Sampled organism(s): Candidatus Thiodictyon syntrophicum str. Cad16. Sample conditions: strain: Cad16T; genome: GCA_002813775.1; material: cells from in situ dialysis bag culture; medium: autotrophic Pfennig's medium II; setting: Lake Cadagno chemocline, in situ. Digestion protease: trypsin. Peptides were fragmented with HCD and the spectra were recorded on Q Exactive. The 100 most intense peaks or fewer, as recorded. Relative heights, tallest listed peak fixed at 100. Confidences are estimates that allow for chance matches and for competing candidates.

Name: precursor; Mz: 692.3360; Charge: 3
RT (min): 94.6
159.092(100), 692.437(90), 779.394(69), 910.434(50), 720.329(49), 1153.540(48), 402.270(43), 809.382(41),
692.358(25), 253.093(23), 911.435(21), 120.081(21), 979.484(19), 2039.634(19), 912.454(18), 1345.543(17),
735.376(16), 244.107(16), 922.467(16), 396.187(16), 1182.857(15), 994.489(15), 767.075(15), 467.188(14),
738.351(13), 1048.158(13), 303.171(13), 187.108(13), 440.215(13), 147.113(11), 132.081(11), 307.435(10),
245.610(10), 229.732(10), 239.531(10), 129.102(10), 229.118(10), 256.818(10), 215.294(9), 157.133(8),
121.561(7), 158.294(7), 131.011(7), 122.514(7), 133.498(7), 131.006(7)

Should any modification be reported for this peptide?
No, nothing to report.

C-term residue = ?
K, lysine.

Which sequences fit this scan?
DHVDLGTALGWMDFDLAAK
Confidence in the match: 99%

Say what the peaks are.
imm W (159.092), y7 (779.394), y8 (910.434), b7-H2O (720.329), y10 (1153.540), y4 (402.270), b8 (809.382), b2 (253.093), y8 isotope (911.435), imm F (120.081), b10 (979.484), internal-GW (244.107), b9 (922.467), b8-H2O++ (396.187), b4 (467.188), b7 (738.351), y1 (147.113), y1-H2O (129.102), internal-DL (229.118)

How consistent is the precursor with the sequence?
The m/z should be 692.3349 in theory, so the error is +1.5 ppm.

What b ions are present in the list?
b2, b4, b7, b8, b9 and b10.

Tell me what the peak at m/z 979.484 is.
m/z 979.484 is b10: the first 10 residues (DHVDLGTALG), charge 1+.

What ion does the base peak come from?
For m/z 159.092, the assignment is imm W: the immonium ion of tryptophan.